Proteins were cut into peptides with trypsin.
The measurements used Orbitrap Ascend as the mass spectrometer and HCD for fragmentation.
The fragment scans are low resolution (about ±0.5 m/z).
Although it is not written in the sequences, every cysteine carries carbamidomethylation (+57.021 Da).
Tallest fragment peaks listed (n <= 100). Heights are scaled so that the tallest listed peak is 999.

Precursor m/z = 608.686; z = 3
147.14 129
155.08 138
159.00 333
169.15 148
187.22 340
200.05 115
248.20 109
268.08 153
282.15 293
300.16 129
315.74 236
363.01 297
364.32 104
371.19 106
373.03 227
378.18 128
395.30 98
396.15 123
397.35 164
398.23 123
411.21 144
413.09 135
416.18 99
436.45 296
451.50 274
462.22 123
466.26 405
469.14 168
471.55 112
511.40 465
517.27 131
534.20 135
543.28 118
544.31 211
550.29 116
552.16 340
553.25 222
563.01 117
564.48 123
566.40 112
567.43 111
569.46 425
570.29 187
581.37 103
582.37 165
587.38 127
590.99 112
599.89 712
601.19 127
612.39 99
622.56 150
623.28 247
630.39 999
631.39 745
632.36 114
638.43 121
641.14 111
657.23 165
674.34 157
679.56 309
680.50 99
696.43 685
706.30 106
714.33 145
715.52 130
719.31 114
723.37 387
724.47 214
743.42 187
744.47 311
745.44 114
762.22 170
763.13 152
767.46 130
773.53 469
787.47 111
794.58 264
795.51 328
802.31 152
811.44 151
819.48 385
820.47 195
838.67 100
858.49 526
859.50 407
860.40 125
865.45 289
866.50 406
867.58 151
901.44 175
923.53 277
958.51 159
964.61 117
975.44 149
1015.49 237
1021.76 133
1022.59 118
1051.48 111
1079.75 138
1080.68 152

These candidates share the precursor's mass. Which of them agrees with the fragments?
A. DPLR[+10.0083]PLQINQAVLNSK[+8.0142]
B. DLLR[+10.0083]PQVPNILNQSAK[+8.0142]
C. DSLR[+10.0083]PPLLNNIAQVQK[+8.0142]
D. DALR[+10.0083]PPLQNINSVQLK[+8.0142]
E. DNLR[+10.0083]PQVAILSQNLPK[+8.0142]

DALR[+10.0083]PPLQNINSVQLK[+8.0142], listed as D. Matched ions (b and y): 4 for A, 1 for B, 9 for C, 23 for D and 1 for E.

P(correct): 99%
Ion assignments: 155.08 -> y1, 582.37 -> y5, 696.43 -> y6, 923.53 -> y8, 462.22 -> y8²⁺, 819.48 -> y14²⁺, 187.22 -> b2, 300.16 -> b3, 466.26 -> b4, 773.53 -> b7, 901.44 -> b8, 451.50 -> b8²⁺, 1015.49 -> b9, 159.00 -> a2, 282.15 -> b3-H2O or b5²⁺